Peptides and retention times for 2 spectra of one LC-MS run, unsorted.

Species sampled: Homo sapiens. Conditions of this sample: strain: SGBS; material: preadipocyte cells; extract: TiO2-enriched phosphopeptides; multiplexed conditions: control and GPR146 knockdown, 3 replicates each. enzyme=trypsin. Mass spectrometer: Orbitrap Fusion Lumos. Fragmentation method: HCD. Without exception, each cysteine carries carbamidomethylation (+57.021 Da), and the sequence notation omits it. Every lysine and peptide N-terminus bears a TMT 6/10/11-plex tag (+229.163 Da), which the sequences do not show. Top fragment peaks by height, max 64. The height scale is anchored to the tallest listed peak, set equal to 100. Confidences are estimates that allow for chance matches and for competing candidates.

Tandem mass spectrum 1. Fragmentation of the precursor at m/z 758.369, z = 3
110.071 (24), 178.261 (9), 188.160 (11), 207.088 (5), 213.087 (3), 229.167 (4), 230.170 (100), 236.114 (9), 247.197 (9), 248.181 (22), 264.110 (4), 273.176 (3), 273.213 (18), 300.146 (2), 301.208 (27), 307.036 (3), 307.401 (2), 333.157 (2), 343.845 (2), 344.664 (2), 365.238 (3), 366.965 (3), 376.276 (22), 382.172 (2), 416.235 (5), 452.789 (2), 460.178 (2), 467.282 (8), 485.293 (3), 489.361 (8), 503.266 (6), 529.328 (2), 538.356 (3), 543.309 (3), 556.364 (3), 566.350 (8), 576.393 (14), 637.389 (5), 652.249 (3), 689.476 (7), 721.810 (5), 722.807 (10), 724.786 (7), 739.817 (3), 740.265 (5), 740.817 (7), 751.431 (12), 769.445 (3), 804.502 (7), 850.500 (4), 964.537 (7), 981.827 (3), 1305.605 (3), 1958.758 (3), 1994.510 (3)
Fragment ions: 110.071: imm(H); 230.170: cleaved tag; 273.213: a1; 301.208: b1; 376.276: y1; 467.282: b3-H3PO4; 489.361: y2; 566.350: b4-H3PO4; 576.393: y3; 637.389: b5-H3PO4; 689.476: y4; 751.431: b6-H3PO4; 804.502: y5; 850.500: b7-H3PO4; 964.537: y6
Proposed peptides:
#1 APS(ph)VANVGS(ph)HCDLSLK 99%
RT: 42.8 min

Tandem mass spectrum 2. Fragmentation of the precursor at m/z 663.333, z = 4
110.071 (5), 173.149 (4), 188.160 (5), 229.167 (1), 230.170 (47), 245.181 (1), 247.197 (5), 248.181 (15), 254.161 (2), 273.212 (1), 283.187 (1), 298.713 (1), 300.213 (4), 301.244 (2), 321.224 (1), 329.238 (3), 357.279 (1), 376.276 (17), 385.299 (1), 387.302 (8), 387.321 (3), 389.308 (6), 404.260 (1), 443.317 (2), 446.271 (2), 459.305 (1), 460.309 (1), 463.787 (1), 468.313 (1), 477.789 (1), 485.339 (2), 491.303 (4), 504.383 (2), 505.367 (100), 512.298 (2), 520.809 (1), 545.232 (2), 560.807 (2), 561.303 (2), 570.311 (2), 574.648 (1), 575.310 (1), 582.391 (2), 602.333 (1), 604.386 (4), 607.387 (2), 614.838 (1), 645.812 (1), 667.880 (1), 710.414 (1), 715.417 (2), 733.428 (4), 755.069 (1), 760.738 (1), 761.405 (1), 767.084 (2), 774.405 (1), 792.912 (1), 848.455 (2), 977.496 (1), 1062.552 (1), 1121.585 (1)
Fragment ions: 230.170: cleaved tag; 301.244: a1; 321.224: b3++; 329.238: b1; 376.276: y1; 404.260: b5-H3PO4++; 468.313: b2-NH3; 485.339: b2; 491.303: y2; 604.386: y3; 667.880: y7++; 715.417: y4-H2O; 733.428: y4; 848.455: y5; 977.496: y6
Proposed peptides:
#1 VRRPS(ph)ES(ph)DKEDELDK 99%
RT: 27.4 min